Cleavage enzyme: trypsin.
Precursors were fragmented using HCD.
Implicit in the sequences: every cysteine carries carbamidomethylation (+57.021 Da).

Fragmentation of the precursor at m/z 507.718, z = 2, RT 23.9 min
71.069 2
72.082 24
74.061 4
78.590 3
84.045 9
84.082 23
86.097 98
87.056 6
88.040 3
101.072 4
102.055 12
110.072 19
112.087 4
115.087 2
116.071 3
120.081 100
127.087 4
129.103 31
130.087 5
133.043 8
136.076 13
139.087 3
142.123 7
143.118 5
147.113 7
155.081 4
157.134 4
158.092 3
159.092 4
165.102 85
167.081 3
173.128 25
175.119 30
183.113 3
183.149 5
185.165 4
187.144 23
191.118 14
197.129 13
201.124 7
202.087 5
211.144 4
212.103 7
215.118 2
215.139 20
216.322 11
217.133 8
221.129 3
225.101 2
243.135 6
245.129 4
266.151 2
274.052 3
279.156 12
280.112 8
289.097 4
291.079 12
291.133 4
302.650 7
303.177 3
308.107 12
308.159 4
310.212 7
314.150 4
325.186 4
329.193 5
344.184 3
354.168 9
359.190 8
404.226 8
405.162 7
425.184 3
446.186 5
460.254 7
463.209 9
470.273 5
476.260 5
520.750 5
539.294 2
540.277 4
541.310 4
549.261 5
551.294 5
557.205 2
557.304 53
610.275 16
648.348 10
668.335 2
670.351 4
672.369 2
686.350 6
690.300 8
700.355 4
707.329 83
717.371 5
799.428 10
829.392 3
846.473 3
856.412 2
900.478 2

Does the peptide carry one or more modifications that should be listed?
Nope.

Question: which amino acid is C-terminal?
Residue: arginine (R).

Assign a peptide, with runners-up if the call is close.
  FCPFCQR (prob. 99%)

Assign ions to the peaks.
y1 +R: 175.119
y2 +Q: 303.177
y3 +C: 463.209
y4 +F: 610.275
y5 +P: 707.329
y5^2: 354.168
b2 +FC: 308.107
b3 +P: 405.162
y1-NH3: 158.092
y3-NH3: 446.186
y5-NH3: 690.300
a2: 280.112
Q-NH3 immonium: 84.045
Q immonium: 101.072
R-NH3 immonium: 112.087
F immonium: 120.081
C(cam) immonium: 133.043
Another precursor seems to contribute: NPLVGPNESHFGPR (3+), giving b2 212.103, b3 325.186, y3 329.193, y4 476.260, y6 700.355, y7 829.392